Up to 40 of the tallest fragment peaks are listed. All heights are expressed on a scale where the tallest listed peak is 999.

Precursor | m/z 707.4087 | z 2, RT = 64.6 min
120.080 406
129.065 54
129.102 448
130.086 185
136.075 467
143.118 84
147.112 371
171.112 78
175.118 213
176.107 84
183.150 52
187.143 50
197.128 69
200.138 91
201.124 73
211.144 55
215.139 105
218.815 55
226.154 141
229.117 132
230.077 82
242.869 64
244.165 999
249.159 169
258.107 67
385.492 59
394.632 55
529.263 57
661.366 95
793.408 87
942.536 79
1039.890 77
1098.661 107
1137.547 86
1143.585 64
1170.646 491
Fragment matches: 147.112 (y1), 244.165 (y2), 229.117 (b2), 661.366 (b5), 1170.646 (b10), 129.102 (y1-H2O), 130.086 (y1-NH3), 226.154 (y2-H2O), 201.124 (a2), 183.150 (internal PL-CO), 211.144 (internal PL), 136.075 (immonium Y)
Candidates, best first:
1. VEIYRPLIADPK (fairly high)
Molecular formula: C66H108N16O18 | Error: +0.1 ppm | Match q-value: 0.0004 | Protein's organism: Proteus mirabilis | Precursor neutral mass: 1412.803 Da | Order not fixed by the main ion series: V1-E2, I3-R5, P6-D10

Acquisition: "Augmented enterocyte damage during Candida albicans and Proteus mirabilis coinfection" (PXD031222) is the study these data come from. The study's record names Candida albicans and Proteus mirabilis HI4320. Digestion was done with trypsin. Instrument for these spectra: Q Exactive HF.